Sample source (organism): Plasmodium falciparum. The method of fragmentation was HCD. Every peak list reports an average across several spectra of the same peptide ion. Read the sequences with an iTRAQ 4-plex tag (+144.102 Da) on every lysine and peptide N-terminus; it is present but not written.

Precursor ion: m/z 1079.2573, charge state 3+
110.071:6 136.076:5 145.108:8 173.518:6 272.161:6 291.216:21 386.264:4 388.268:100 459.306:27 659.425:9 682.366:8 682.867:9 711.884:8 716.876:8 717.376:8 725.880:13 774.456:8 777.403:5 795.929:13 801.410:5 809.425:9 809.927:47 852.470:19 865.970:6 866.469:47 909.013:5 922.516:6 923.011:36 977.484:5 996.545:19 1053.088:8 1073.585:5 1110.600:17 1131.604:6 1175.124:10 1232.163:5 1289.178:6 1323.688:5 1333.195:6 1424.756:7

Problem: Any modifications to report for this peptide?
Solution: None to report.

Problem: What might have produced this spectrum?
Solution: RAFEEAEKNSPAIIFIDEIDSIAPK
Conf.: confident
Alternatives: -

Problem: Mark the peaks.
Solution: 145.11 is tag ion, 272.16 is int. SIA, 291.22 is y1+, 388.27 is y2+, 459.31 is y3+, 659.43 is y5+, 682.37 is b9++, 682.87 is b9++ M+1, 716.88 is b10-H2O++, 717.38 is b10-NH3++, 725.88 is b10++, 774.46 is y6+, 777.40 is b5+, 801.41 is b12-NH3++, 809.93 is b12++, 866.47 is b13++, 923.01 is b14++, 977.48 is b7+, 996.55 is b15++, 1053.09 is b16++, 1073.59 is prec-NH3+++, 1110.60 is b17++, 1131.60 is y9+, 1175.12 is b18++, 1289.18 is b20++, 1323.69 is b21-H2O++, 1424.76 is b23++

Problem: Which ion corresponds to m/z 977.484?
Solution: The ion observed at m/z 977.484 is b7+. It represents the first 7 residues (RAFEEAE), charge 1+.

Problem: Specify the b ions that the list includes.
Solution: b5, b7, b9, b10, b12, b13, b14, b15, b16, b17, b18, b20 and b23.

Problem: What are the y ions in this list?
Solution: y1, y2, y3, y5, y6 and y9.